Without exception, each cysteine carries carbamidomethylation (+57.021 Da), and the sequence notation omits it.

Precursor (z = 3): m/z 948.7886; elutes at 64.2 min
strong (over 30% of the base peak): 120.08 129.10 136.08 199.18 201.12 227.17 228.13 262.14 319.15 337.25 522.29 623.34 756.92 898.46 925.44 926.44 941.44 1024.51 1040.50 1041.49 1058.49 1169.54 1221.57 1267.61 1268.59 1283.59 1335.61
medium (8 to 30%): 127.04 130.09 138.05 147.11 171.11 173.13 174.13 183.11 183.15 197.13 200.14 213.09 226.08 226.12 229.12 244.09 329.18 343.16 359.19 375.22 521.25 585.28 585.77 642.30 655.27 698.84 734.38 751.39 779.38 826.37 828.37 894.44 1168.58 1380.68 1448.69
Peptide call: LLDSM(ox)HEVVENLLNYCFQTFLDK (secure, 98%)
Precursor mass error: -2.5 ppm
Bond coverage: 16 of 22
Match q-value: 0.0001
Protein's organism: Homo sapiens
Order not fixed by the main ion series: D3-V8
Fragment matches: 120.08 F immonium; 129.10 y1-H2O; 130.09 y1-NH3; 136.08 Y immonium; 147.11 y1; 199.18 a2; 200.14 int. NL-CO; 201.12 int. LD-CO; 226.08 int. EN-H2O; 227.17 b2; 228.13 int. NL; 229.12 int. LD; 244.09 int. EN; 262.14 y2; 343.16 int. VEN; 375.22 y3; 521.25 y8-NH3++; 522.29 y4; 585.28 b10++; 623.34 y5; 642.30 b11++; 698.84 b12++; 734.38 y6-NH3; 751.39 y6; 898.46 y7; 941.44 b8; 1040.50 b9; 1041.49 y8-NH3; 1058.49 y8; 1169.54 b10; 1221.57 y9; 1283.59 b11; 1335.61 y10; 1448.69 y11

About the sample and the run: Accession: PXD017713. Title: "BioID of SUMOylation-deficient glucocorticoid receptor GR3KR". Source species: Homo sapiens. Conditions of this sample: strain: Flp-In 293 T-REx; material: cells; genotype: BirA*-GR3KR SUMOylation-deficient glucocorticoid receptor (K277,293,703R), tetracycline-inducible; treatment: dexamethasone; time: 6 h; extract: Strep-Tactin biotin pull-down. Protein digestion was performed with trypsin. Spectra were recorded on LTQ Orbitrap Elite using HCD fragmentation.